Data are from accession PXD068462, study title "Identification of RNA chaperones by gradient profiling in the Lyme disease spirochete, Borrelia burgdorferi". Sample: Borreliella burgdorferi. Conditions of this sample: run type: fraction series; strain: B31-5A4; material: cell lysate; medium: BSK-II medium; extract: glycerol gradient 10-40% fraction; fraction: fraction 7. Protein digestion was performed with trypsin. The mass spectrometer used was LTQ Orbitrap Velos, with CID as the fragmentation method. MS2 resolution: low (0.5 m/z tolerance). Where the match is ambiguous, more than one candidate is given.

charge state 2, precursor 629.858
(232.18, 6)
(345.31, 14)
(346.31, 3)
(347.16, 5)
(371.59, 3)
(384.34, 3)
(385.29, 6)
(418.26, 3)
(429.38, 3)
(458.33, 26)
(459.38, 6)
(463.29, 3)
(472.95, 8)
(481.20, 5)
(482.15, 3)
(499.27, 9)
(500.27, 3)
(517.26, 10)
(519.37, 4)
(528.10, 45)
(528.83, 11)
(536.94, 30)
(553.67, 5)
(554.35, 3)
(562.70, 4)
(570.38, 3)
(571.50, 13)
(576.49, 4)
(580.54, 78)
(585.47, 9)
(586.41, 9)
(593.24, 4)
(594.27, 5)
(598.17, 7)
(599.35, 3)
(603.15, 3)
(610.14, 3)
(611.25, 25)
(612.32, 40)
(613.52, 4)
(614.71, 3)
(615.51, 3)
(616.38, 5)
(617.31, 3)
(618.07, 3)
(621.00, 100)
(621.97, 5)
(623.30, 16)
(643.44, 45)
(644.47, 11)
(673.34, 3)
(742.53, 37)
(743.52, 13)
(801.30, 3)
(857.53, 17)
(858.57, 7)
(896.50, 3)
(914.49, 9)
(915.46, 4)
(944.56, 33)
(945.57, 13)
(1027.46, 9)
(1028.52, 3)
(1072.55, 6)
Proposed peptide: VSQSDVGKIIGR (firm, 99%)
Modified residues: none; Molecular formula: C53H95N17O18; Intensity explained: 69%; Backbone bonds with an ion: 10 of 11; Precursor neutral mass: 1257.701 Da; Residues whose order the peaks leave open: G11-R12
Fragment matches:
y2: 232.18
y3: 345.31
y4: 458.33
y5: 586.41
y6: 643.44
y7: 742.53
y8: 857.53
y8^2: 429.38
y9: 944.56
y9^2: 472.95
y10: 1072.55
y10^2: 536.94
y11^2: 580.54
b5: 517.26
b6: 616.38
b7: 673.34
b8: 801.30
b9: 914.49
b10: 1027.46
y11-H2O^2: 571.50
b4-H2O: 384.34
b4-NH3: 385.29
b5-H2O: 499.27
b9-H2O: 896.50
prec-H2O^2: 621.00
y4 iso1: 459.38
b6 iso1: 617.31
y6 iso1: 644.47
y7 iso1: 743.52
y8 iso1: 858.57
b9 iso1: 915.46
y9 iso1: 945.57
b10 iso1: 1028.52